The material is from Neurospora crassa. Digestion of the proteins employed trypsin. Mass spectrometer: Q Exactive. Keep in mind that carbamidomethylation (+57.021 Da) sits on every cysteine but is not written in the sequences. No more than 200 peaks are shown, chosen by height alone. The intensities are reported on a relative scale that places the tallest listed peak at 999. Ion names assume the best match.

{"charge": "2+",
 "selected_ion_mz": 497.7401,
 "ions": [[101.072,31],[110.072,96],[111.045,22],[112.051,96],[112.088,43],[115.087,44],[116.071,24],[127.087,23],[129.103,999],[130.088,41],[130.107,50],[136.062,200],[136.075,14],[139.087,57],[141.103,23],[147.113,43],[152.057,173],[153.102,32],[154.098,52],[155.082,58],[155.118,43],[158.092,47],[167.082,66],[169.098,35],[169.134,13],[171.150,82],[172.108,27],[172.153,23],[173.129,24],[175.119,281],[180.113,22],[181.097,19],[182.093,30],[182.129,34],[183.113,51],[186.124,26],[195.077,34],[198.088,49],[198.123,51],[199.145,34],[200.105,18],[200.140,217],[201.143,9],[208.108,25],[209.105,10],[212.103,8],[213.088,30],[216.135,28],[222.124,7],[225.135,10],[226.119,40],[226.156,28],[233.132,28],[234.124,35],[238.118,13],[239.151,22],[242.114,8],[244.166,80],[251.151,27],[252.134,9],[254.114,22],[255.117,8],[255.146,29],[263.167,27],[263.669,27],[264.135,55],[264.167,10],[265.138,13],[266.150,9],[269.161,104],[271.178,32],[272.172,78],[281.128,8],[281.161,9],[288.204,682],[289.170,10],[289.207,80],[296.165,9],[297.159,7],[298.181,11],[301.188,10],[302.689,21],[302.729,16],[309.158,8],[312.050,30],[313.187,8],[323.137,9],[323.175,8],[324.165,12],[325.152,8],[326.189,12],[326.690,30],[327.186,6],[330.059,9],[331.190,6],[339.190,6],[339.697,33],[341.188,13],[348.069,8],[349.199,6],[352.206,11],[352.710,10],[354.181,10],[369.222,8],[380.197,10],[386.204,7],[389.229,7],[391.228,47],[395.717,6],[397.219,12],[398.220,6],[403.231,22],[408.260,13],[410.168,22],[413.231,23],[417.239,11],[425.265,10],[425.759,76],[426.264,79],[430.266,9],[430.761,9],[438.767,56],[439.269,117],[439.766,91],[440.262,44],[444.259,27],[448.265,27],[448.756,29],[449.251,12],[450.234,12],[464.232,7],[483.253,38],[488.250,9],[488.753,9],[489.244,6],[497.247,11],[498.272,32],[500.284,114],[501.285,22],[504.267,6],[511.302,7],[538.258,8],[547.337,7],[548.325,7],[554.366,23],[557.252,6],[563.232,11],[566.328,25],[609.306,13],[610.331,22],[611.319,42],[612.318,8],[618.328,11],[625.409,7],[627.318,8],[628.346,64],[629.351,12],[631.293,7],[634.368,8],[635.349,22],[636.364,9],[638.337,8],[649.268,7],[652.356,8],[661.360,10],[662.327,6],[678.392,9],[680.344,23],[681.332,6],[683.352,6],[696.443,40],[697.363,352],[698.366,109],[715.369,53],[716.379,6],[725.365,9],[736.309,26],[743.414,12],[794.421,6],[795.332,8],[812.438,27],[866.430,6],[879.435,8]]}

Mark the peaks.
y1 = 175.119, y2 = 288.204, y3 = 403.231, y4 = 500.284, y5 = 628.346, b2 = 200.140, y1-NH3 = 158.092, y2-NH3 = 271.178, y3-NH3 = 386.204, y4-NH3 = 483.253, y5-H2O = 610.331, y5-NH3 = 611.319, y6-H3PO4 = 697.363, y7-H3PO4²⁺ = 413.231, b2-H2O = 182.129, b2-NH3 = 183.113, b3-H3PO4 = 269.161, b4-H3PO4 = 397.219, b6-H3PO4 = 609.306, p-H3PO4²⁺ = 448.756, imm Q = 101.072, imm R-NH3 = 112.088, b2 M+1 = 201.143, y2 M+1 = 289.207, b4-H3PO4 M+1 = 398.220, y4 M+1 = 501.285, y5-NH3 M+1 = 612.318, y5 M+1 = 629.351, y6-H3PO4 M+1 = 698.366

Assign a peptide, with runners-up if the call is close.
AKS[Phospho]QPDLR (99%)

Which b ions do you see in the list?
b2.